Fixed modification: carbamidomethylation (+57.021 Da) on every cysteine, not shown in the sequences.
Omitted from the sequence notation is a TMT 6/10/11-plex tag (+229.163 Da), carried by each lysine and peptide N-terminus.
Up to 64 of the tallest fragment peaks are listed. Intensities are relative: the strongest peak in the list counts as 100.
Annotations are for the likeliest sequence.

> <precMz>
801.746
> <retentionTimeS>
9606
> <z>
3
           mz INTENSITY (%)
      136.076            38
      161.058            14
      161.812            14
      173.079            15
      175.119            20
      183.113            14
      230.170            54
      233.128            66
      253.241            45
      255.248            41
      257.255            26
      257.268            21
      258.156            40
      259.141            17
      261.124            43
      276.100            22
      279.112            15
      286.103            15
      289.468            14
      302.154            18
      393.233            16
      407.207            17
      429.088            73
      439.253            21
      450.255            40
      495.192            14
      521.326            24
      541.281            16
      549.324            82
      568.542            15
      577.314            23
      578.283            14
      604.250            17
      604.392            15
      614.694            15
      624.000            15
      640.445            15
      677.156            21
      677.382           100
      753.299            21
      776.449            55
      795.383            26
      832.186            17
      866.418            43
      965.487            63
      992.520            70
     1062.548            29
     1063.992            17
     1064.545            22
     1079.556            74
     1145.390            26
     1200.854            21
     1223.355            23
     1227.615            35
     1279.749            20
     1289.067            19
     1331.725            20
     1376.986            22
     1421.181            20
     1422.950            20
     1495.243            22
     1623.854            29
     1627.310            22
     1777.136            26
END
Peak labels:
m/z 677.382: b4
m/z 549.324: b3
m/z 1079.556: b8
m/z 992.520: b7
m/z 233.128: PY-CO internal
m/z 965.487: y9
m/z 776.449: b5
m/z 230.170: tag ion
m/z 261.124: PY internal
m/z 866.418: y8
m/z 450.255: b2
m/z 258.156: y2-H2O
m/z 136.076: imm(Y)
m/z 1227.615: y11
m/z 795.383: y7
m/z 521.326: a3
m/z 577.314: y5
m/z 1064.545: y10
m/z 276.100: SMG internal
m/z 175.119: y1
m/z 302.154: MGI internal
m/z 407.207: y3
m/z 259.141: y2-NH3
m/z 393.233: b1
Best match: YGVQVTDSPYVVASMGIMTR [0.99]
Modifications: only the fixed ones
Calculated monoisotopic mass: 2402.2177 Da
Intensity explained: 54%
Protein match: phosphoenolpyruvate carboxykinase (GTP) (A0A3Q2FEZ2)
Location: 164-183
Protein's organism: Cyprinodon variegatus

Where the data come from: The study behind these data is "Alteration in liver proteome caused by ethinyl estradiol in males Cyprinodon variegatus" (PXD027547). The sample material stems from Cyprinodon variegatus. Experimental condition: run type: fraction series; material: liver; sex: male; TMT mix: 5 ethinyl estradiol 100 ng/L pools and 5 solvent control (DMSO) pools; time: 7 days exposure. Digest: trypsin. The measurements were made on LTQ Orbitrap Elite.